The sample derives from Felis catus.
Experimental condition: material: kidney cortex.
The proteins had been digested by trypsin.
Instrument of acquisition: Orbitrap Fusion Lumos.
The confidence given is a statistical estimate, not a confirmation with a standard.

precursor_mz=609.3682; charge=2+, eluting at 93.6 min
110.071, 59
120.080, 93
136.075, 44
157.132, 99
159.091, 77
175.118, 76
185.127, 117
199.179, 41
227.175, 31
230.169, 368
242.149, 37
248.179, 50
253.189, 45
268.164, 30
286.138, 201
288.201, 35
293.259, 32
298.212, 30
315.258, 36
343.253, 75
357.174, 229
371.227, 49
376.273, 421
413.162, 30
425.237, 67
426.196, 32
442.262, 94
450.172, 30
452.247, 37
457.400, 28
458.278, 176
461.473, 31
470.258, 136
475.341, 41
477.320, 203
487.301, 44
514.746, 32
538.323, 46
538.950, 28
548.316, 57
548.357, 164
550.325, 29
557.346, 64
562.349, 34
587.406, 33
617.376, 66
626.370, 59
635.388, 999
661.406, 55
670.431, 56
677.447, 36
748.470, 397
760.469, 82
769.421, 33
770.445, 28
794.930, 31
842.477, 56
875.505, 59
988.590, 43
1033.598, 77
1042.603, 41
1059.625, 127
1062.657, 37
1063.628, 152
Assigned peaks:
y1 +K[TMT6plex]: 376.273
y2 +T: 477.320
y3 +A: 548.357
y4 +S: 635.388
y5 +I: 748.470
y8 +GDL: 1033.598
b2 +AL: 185.127
b3 +G: 242.149
b4 +D: 357.174
b5 +L: 470.258
y4-H2O: 617.376
b5-H2O: 452.247
a2: 157.132
a5: 442.262
internal-LI-CO: 199.179
internal-LI: 227.175
internal-LGD: 286.138
tag ion: 230.169
Top hit: ALGDLISATK[TMT6plex] 99%
Mods: a TMT 6/10/11-plex tag on K10 | Precursor error: -0.9 ppm | Intensity explained: 60% | Backbone bonds with an ion: 8 of 9 | Protein match: Talin 1 (TLN1, A0ABI7X3Y4) | Taxon: Felis catus